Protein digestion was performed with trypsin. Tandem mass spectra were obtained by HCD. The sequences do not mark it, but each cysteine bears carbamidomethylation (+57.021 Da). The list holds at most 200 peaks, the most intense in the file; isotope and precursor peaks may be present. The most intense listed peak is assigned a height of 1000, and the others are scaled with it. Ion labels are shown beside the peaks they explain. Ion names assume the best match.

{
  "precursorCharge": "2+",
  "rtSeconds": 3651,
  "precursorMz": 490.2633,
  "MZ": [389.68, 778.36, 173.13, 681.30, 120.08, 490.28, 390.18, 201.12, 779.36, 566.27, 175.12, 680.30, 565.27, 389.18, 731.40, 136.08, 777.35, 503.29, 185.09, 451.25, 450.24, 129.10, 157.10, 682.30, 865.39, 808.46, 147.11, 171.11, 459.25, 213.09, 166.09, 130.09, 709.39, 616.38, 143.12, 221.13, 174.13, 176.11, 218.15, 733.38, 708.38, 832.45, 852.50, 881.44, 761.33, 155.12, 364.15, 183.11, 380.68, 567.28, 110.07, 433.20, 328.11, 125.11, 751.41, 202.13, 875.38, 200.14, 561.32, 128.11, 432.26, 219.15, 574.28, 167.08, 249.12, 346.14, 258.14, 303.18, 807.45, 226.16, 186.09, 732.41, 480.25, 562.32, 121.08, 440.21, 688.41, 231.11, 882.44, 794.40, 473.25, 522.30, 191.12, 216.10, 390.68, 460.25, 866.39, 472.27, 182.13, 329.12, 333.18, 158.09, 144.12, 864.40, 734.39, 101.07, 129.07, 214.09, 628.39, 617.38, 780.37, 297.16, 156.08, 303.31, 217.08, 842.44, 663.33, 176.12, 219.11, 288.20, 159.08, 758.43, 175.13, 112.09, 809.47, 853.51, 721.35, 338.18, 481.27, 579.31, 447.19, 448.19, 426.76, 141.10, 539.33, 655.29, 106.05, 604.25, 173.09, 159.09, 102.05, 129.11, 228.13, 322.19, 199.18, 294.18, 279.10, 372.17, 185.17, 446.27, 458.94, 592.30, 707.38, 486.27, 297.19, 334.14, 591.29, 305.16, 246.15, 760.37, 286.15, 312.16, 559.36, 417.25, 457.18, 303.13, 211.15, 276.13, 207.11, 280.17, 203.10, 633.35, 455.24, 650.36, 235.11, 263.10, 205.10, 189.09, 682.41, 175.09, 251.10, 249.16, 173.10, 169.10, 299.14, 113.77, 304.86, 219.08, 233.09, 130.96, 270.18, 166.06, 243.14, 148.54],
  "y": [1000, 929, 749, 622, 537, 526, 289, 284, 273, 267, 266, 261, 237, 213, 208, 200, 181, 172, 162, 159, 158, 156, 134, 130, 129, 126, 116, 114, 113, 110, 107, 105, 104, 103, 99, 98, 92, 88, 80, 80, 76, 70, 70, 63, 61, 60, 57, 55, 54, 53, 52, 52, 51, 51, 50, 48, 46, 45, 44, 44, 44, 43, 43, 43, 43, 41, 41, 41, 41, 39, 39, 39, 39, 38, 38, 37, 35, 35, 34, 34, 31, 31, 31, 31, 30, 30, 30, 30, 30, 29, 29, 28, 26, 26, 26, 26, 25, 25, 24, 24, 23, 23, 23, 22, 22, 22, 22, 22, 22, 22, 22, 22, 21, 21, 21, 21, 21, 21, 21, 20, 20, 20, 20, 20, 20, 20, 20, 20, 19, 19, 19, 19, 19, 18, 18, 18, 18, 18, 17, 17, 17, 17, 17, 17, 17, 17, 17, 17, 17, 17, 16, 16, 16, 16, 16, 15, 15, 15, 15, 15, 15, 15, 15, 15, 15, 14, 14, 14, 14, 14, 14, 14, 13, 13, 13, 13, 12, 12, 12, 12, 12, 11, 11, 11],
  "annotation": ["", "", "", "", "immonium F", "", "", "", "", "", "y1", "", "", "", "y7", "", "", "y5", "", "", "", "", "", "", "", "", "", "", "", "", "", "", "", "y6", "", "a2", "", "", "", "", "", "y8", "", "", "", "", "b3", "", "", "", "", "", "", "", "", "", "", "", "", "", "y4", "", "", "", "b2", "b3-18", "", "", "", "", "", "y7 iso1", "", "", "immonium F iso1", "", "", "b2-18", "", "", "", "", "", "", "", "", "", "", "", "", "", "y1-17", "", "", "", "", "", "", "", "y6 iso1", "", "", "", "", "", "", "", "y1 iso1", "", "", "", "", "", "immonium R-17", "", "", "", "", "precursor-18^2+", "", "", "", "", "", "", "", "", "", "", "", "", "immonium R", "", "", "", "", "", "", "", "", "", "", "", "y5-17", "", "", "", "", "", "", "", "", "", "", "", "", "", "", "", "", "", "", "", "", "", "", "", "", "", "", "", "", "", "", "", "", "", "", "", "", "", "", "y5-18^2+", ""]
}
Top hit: FTDIAGTVR
How sure: secure
Modifications: none
Error: -1.4 ppm
Bonds covered: 6 of 8
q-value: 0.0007
Neutral mass: 978.512 Da